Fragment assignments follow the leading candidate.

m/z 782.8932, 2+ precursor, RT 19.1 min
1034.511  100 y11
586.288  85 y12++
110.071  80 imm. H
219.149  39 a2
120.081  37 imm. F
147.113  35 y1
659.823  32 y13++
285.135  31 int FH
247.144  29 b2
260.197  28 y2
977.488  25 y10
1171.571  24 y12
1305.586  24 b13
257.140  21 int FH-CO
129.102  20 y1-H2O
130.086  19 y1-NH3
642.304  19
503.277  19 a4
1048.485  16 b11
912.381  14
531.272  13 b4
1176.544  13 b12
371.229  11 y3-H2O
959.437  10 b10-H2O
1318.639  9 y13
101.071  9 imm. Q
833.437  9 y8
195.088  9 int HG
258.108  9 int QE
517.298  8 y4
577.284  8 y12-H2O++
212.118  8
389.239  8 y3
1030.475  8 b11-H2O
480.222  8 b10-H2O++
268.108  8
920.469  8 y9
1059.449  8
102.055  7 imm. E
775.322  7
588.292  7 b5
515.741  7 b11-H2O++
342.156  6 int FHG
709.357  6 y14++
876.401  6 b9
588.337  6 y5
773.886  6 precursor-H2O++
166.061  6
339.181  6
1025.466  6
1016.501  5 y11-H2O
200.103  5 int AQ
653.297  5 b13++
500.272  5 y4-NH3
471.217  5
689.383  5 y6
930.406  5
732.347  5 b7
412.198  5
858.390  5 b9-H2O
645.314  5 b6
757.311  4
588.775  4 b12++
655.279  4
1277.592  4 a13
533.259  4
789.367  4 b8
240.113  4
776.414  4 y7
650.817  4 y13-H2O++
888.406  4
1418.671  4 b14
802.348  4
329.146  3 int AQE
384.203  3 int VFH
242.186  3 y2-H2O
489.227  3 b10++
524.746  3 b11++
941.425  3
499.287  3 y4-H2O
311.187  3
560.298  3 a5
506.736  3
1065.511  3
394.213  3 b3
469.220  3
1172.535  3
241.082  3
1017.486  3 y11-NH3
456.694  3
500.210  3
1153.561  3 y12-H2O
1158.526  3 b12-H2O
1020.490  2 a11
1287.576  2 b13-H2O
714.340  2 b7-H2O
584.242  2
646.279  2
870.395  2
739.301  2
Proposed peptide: FVFHGGSGSTAQEIK [confident, 99%]
Mods: none | Molecular formula: C70H105N19O22 | Monoisotopic mass: 1563.7682 Da | Precursor mass error: +2.4 ppm | Explained intensity: 86% | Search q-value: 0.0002 | Measured neutral mass: 1563.772 Da | Residues the ladder does not order: none

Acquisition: The proteins were cleaved with trypsin. Fragmentation: HCD.